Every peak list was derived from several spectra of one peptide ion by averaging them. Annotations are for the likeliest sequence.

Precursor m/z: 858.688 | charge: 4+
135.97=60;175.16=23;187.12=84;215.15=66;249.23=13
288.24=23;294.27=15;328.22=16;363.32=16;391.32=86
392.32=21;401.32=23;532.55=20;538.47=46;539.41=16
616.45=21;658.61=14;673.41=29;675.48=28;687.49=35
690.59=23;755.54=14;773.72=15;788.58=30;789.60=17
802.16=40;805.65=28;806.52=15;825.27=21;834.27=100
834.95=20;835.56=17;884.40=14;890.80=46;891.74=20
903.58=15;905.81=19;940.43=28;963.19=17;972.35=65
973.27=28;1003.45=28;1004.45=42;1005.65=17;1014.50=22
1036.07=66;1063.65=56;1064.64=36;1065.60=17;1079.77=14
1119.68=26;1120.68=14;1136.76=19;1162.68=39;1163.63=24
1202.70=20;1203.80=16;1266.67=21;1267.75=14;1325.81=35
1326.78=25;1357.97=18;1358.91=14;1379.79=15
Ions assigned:
* 175.16 = y1+
* 288.24 = y2+
* 401.32 = y3+
* 538.47 = y4+
* 675.48 = y5+
* 788.58 = y6+
* 903.58 = y7+
* 1004.45 = y8+
* 1119.68 = y9+
* 1266.67 = y10+
* 1379.79 = y11+
* 690.59 = y11++
* 805.65 = y13++
* 834.27 = y14++
* 890.80 = y15++
* 972.35 = y16++
* 1357.97 = y23++
* 905.81 = y23+++
* 1003.45 = y26+++
* 215.15 = b2+
* 328.22 = b3+
* 1014.50 = b10+
* 187.12 = a2+
* 135.97 = imm Y
* 539.41 = y4+ 13C
* 789.60 = y6+ 13C
* 1120.68 = y9+ 13C
* 1267.75 = y10+ 13C
Best candidate: DVIPPPVPQAFNDVYIGTELM[+15.9949]DTDLHHIIR
Confidence: firm
Bond coverage: 20 of 29
Stretches of unproven order: D1-V2, P5-V7, P8-A10, F11-V14, T18-E19

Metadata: The sample was taken from Zea mays. Method used for fragmentation: HCD. Fragment tolerance: 0.5 m/z.